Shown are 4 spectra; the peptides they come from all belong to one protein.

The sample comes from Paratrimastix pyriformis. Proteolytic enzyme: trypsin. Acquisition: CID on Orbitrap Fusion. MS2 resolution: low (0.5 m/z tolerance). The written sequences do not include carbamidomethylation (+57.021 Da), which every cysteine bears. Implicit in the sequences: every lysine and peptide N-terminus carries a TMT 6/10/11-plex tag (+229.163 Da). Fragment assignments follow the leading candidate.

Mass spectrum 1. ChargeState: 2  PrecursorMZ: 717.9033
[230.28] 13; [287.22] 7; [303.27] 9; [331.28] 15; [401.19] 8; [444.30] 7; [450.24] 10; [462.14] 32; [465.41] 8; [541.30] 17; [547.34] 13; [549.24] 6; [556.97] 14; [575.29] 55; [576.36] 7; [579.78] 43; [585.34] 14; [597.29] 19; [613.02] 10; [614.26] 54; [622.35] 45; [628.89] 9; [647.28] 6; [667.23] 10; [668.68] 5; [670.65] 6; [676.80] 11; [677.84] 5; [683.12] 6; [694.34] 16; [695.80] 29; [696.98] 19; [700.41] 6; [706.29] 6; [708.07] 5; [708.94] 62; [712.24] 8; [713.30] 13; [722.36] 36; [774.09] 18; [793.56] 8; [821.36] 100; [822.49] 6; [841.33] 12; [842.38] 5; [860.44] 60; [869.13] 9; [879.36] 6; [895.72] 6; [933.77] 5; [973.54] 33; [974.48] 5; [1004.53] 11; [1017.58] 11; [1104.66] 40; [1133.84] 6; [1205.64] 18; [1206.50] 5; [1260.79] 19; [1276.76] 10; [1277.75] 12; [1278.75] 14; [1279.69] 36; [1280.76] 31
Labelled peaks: [(614.26, "y5"), (713.30, "y6 +V"), (860.44, "y7 +F"), (973.54, "y8 +L"), (1104.66, "y9 +M"), (331.28, "b1 +T"), (462.14, "b2 +M"), (575.29, "b3 +L"), (722.36, "b4 +F"), (821.36, "b5 +V"), (1017.58, "b7 +PV"), (1260.79, "b9 +NE"), (287.22, "y2-NH3"), (401.19, "y3-NH3"), (597.29, "y5-NH3"), (444.30, "b2-H2O"), (303.27, "a1"), (547.34, "a3"), (694.34, "a4"), (793.56, "a5"), (708.94, "precursor-H2O++"), (576.36, "b3 isotope"), (822.49, "b5 isotope"), (974.48, "y8 isotope")]
Assignment: TMLFVPVNER
Chance of being right: 0.99

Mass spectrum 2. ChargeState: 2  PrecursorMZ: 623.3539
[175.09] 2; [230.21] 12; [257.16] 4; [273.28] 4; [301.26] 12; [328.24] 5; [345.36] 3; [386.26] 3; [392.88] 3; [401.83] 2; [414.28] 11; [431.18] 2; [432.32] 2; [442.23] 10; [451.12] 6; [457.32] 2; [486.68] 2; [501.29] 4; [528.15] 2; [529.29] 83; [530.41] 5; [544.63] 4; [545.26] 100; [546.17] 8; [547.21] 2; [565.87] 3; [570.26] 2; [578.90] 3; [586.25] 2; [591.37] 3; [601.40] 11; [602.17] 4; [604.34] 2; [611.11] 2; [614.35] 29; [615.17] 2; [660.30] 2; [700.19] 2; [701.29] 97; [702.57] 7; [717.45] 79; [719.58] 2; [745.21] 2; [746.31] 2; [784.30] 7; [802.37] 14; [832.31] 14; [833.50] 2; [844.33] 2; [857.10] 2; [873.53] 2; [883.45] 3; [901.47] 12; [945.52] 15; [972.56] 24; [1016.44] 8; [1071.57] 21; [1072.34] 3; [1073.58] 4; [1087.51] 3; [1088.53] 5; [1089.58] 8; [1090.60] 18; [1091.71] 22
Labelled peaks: [(175.09, "y1 +R"), (345.36, "y3 +AV"), (545.26, "y5 +TV"), (717.45, "y7 +GD"), (832.31, "y8 +D"), (945.52, "y9 +L"), (301.26, "b1 +A"), (414.28, "b2 +L"), (529.29, "b3 +D"), (701.29, "b5 +GD"), (802.37, "b6 +T"), (901.47, "b7 +V"), (972.56, "b8 +A"), (1071.57, "b9 +V"), (257.16, "y2-NH3"), (328.24, "y3-NH3"), (784.30, "b6-H2O"), (883.45, "b7-H2O"), (386.26, "a2"), (501.29, "a3"), (614.35, "precursor-H2O++"), (530.41, "b3 isotope"), (546.17, "y5 isotope"), (833.50, "y8 isotope")]
Assignment: ALDGDTVAVR
Chance of being right: 0.99

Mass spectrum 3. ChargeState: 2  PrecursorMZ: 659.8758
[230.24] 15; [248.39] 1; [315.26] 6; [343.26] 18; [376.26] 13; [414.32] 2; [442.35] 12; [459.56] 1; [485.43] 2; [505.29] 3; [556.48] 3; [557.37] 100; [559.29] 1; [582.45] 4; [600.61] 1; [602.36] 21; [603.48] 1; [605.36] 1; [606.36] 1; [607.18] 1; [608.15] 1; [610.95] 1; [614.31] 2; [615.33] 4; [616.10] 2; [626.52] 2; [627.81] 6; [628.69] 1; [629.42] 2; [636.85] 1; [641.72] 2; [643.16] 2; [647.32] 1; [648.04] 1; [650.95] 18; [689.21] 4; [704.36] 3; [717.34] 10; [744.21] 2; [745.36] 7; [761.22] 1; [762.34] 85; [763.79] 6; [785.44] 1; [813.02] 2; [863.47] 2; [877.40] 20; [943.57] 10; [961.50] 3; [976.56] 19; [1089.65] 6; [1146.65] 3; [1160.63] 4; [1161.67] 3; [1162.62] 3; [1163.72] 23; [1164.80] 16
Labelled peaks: [(376.26, "y1 +K"), (505.29, "y2 +E"), (602.36, "y3 +P"), (762.34, "y4 +C"), (877.40, "y5 +D"), (976.56, "y6 +V"), (343.26, "b1 +L"), (442.35, "b2 +V"), (557.37, "b3 +D"), (717.34, "b4 +C"), (943.57, "b6 +PE"), (745.36, "y4-NH3"), (315.26, "a1"), (650.95, "precursor-H2O++"), (603.48, "y3 isotope")]
Assignment: LVDCPEK
Chance of being right: 0.99

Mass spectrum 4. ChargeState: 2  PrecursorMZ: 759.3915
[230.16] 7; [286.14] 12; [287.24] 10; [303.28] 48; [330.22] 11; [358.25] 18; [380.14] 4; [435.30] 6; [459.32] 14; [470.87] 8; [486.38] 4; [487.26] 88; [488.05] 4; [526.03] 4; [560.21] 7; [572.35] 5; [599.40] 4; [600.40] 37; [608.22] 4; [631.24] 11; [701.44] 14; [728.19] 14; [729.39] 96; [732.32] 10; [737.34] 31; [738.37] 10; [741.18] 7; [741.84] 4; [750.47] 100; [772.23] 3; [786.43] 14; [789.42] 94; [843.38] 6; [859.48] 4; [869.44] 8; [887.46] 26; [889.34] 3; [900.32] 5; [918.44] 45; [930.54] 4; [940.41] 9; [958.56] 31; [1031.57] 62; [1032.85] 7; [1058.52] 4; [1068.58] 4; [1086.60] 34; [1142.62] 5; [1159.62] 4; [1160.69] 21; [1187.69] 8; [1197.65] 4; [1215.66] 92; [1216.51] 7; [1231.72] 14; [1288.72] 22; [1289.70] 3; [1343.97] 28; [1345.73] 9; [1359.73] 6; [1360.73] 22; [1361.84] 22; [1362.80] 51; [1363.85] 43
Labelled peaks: [(303.28, "y2 +QR"), (560.21, "y4 +QE"), (631.24, "y5 +A"), (732.32, "y6 +T"), (789.42, "y7 +G"), (918.44, "y8 +E"), (1031.57, "y9 +I"), (1160.69, "y10 +E"), (1231.72, "y11 +A"), (287.24, "b1 +G"), (358.25, "b2 +A"), (487.26, "b3 +E"), (600.40, "b4 +I"), (729.39, "b5 +E"), (786.43, "b6 +G"), (887.46, "b7 +T"), (958.56, "b8 +A"), (1086.60, "b9 +Q"), (1215.66, "b10 +E"), (286.14, "y2-NH3"), (1142.62, "y10-H2O"), (869.44, "b7-H2O"), (1068.58, "b9-H2O"), (1197.65, "b10-H2O"), (330.22, "a2"), (459.32, "a3"), (572.35, "a4"), (701.44, "a5"), (859.48, "a7"), (930.54, "a8"), (1058.52, "a9"), (1187.69, "a10"), (750.47, "precursor-H2O++"), (1216.51, "b10 isotope")]
Assignment: GAEIEGTAQEQR
Chance of being right: 0.99

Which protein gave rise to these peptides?
Exosome complex exonuclease RRP44 (PAPYR_4419, A0ABQ8ULG3).

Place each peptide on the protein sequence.
LVDCPEK (110-116), ALDGDTVAVR (316-325), GAEIEGTAQEQR (412-423), TMLFVPVNER (462-471).

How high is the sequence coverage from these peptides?
The peptides include 39 of the 1204 residues of the protein (3%).